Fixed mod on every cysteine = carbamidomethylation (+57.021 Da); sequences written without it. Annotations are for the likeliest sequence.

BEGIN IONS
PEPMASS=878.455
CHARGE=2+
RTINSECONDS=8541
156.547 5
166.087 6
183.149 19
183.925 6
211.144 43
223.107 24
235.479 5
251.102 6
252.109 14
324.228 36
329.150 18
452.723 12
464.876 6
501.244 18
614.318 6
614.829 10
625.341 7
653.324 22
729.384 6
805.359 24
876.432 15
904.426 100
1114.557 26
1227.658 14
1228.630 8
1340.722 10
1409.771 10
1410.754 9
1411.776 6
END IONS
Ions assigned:
* 166.087 = y1+
* 183.149 = internal PL-CO
* 211.144 = internal PL
* 223.107 = internal SY-CO
* 251.102 = internal SY
* 252.109 = b2+
* 324.228 = internal PLL
* 329.150 = y2+
* 452.723 = b10++
* 501.244 = b11++
* 805.359 = b9+
* 876.432 = a10+
* 904.426 = b10+
* 1114.557 = b12+
* 1227.658 = b13+
* 1340.722 = b14+
* 1409.771 = b15-H2O+
* 1410.754 = b15-NH3+
Likeliest peptide: HNPGGPSSAVPLLLSYF 0.99
Chemical formula: C82H122N20O23
Theoretical neutral mass: 1754.8992 Da
Explained intensity: 82%
Bond coverage: 9 of 16
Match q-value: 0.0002
Organism: Homo sapiens
Residues the ladder does not order: H1-N2, P3-A9

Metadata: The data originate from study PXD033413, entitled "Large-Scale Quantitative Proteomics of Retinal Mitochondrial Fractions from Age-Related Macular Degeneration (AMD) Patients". Sample: Homo sapiens. Experimental condition: material: retinal pigment epithelium, organelle-enriched fraction; clinical group: no AMD (Minnesota Grading System stage 1). The proteins had been digested by trypsin. Spectrometer: Orbitrap Fusion Lumos.